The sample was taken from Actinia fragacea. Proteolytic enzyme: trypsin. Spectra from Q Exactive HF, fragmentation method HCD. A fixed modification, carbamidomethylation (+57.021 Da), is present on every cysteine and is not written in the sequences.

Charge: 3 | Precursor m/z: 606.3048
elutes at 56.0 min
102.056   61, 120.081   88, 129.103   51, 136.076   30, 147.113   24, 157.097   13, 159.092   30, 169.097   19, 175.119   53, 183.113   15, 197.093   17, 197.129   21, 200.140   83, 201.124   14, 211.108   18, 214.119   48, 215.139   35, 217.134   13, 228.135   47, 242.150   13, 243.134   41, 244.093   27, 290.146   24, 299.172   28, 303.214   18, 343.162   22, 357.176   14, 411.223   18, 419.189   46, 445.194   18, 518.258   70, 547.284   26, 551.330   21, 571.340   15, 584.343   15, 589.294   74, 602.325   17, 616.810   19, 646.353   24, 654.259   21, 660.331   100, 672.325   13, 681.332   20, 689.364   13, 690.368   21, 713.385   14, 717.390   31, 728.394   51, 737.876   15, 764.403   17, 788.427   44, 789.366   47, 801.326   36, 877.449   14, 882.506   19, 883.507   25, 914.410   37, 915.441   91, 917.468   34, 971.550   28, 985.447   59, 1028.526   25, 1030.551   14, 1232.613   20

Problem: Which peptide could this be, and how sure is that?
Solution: VNELESDLEAAVEDRK
Match confidence: 0.99

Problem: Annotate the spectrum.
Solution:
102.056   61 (imm(E)), 120.081   88 (?), 129.103   51 (y1-H2O), 136.076   30 (?), 147.113   24 (y1), 157.097   13 (?), 159.092   30 (?), 169.097   19 (?), 175.119   53 (?), 183.113   15 (?), 197.093   17 (b2-NH3), 197.129   21 (?), 200.140   83 (?), 201.124   14 (?), 211.108   18 (?), 214.119   48 (b2), 215.139   35 (?), 217.134   13 (?), 228.135   47 (?), 242.150   13 (?), 243.134   41 (?), 244.093   27 (?), 290.146   24 (?), 299.172   28 (?), 303.214   18 (y2), 343.162   22 (b3), 357.176   14 (?), 411.223   18 (?), 419.189   46 (?), 445.194   18 (?), 518.258   70 (?), 547.284   26 (y4), 551.330   21 (?), 571.340   15 (?), 584.343   15 (?), 589.294   74 (?), 602.325   17 (?), 616.810   19 (y11++), 646.353   24 (y5), 654.259   21 (?), 660.331   100 (?), 672.325   13 (b6), 681.332   20 (y12++), 689.364   13 (?), 690.368   21 (?), 713.385   14 (?), 717.390   31 (y6), 728.394   51 (?), 737.876   15 (y13++), 764.403   17 (?), 788.427   44 (y7), 789.366   47 (?), 801.326   36 (?), 877.449   14 (?), 882.506   19 (?), 883.507   25 (?), 914.410   37 (?), 915.441   91 (?), 917.468   34 (y8), 971.550   28 (?), 985.447   59 (?), 1028.526   25 (?), 1030.551   14 (y9), 1232.613   20 (y11)
Probably mixed in: NLALFCDTMK, 2+, precursor 606.79. Ions: b2 228.135, b3 299.172, y5 654.259, y6 801.326, y7 914.410, y8 985.447